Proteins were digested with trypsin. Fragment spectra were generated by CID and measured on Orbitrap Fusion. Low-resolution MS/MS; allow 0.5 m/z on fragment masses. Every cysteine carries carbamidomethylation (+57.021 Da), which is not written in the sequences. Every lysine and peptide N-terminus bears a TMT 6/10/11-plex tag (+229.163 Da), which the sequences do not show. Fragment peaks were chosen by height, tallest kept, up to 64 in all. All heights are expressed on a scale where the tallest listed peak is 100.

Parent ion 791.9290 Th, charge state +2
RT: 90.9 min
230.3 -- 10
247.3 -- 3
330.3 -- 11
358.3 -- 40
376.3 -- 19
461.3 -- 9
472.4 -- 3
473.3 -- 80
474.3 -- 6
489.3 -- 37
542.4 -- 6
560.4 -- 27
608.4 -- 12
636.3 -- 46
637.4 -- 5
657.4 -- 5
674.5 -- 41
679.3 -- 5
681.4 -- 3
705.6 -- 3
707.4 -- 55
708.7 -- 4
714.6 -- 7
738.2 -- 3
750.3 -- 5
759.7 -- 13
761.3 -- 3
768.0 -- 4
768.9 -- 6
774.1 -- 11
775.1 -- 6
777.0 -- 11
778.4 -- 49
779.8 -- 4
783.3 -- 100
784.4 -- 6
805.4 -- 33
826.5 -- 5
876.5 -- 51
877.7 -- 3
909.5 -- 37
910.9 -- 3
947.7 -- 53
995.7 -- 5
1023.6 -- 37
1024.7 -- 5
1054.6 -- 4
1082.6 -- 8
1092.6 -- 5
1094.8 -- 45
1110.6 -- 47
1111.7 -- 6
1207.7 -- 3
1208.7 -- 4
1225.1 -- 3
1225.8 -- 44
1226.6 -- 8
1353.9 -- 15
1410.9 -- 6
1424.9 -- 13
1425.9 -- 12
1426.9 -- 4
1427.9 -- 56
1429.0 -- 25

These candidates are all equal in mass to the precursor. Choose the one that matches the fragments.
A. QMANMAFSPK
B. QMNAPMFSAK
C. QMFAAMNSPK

C - QMFAAMNSPK.

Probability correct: 99%
Peak annotations: {"a1": 330.3, "b1 or y1-H2O": 358.3, "y1": 376.3, "a2": 461.3, "b2-NH3": 472.4, "y2": 473.3, "b2": 489.3, "y3-H2O": 542.4, "y3": 560.4, "a3": 608.4, "b3": 636.3, "b3 M+1": 637.4, "y4-NH3": 657.4, "y4": 674.5, "b4": 707.4, "b5": 778.4, "p-H2O^2": 783.3, "y5": 805.4, "y6": 876.5, "b6": 909.5, "y7": 947.7, "b7": 1023.6, "b7 M+1": 1024.7, "a8": 1082.6, "b8-H2O": 1092.6, "y8": 1094.8, "b8": 1110.6, "b8 M+1": 1111.7, "y9-NH3": 1208.7, "y9": 1225.8}